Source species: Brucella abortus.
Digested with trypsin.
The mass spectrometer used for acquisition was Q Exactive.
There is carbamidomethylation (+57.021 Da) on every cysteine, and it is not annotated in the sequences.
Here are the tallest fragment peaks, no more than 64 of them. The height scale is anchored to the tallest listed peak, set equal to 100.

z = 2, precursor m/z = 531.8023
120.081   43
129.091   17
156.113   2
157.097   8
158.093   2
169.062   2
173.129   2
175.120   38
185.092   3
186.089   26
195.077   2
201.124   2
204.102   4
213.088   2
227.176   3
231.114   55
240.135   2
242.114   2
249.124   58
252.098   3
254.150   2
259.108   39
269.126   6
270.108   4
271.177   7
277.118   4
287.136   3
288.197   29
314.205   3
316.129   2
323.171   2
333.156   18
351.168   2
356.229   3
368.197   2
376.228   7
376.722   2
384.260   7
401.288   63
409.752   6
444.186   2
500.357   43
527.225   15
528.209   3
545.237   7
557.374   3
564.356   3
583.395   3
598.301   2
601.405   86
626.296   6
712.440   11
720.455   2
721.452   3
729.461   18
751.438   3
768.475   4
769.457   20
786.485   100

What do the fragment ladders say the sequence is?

A precursor at m/z 531.8023 with charge 2+ means a neutral mass of 1061.590 Da.

y series, read from the C-terminus, beginning at water plus a proton (19.018):
y1 175.120: +156.102 = R
y3 401.288: +226.168 = tentatively L/I + L/I
y4 500.357: +99.069 = V
y5 601.405: +101.048 = T
y6 729.461: +128.056 = Q
y7 786.485: +57.024 = G
Last y ion to whole peptide (MH+): 276.11 = a gap, perhaps E + F

The steps fix {276.11}GQTV{226.168}R, where a mass stands for residues that they leave open.

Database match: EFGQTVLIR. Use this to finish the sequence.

EF accounts for the 276.11 gap (calc. 276.111).
LI accounts for the 226.168 gap (calc. 226.168).
Calculated mass 1061.587 Da; observed 1061.590 Da.

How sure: 99%
Assignments: 120.081 -> imm(F), 158.093 -> y1-NH3, 173.129 -> TV-CO internal, 175.120 -> y1, 186.089 -> GQ internal, 201.124 -> TV internal, 227.176 -> LI internal, 249.124 -> a2, 259.108 -> b2-H2O, 269.126 -> GQT-H2O internal, 271.177 -> y2-NH3, 277.118 -> b2, 287.136 -> GQT internal, 316.129 -> b3-H2O, 333.156 -> FGQ internal, 356.229 -> y6-H2O 2+, 384.260 -> y3-NH3, 401.288 -> y3, 444.186 -> b4-H2O, 500.357 -> y4, 545.237 -> b5-H2O, 583.395 -> y5-H2O, 601.405 -> y5, 712.440 -> y6-NH3, 729.461 -> y6, 768.475 -> y7-H2O, 769.457 -> y7-NH3, 786.485 -> y7